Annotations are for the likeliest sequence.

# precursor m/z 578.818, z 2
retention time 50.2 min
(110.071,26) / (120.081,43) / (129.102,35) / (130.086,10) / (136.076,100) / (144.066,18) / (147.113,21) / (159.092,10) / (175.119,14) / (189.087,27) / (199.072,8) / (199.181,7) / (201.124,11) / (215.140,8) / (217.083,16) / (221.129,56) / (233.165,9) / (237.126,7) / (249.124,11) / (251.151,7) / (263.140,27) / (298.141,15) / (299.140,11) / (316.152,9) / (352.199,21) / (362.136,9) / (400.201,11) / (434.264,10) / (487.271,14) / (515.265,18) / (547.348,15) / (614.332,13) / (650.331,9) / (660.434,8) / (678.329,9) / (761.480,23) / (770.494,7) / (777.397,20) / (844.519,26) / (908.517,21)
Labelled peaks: 147.113 [y1] | 434.264 [y4] | 547.348 [y5] | 660.434 [y6] | 761.480 [y7] | 908.517 [y8] | 249.124 [b2] | 129.102 [y1-H2O] | 130.086 [y1-NH3] | 844.519 [y8-CH4SO] | 221.129 [a2] | 120.081 [imm F]
Plausible peptides:
- TFM[Oxidation]TILSSLK (almost certain, 99%)
Modifications: oxidation on M3 | Formula: C52H89N11O16S | Intensity explained: 38% | Bonds covered: 6 of 9 | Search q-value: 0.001

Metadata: Experimental condition: organism: Pseudodiploria clivosa; material: coral nubbin (tissue with skeleton). The proteins had been digested by trypsin. Instrument = Orbitrap Fusion Lumos.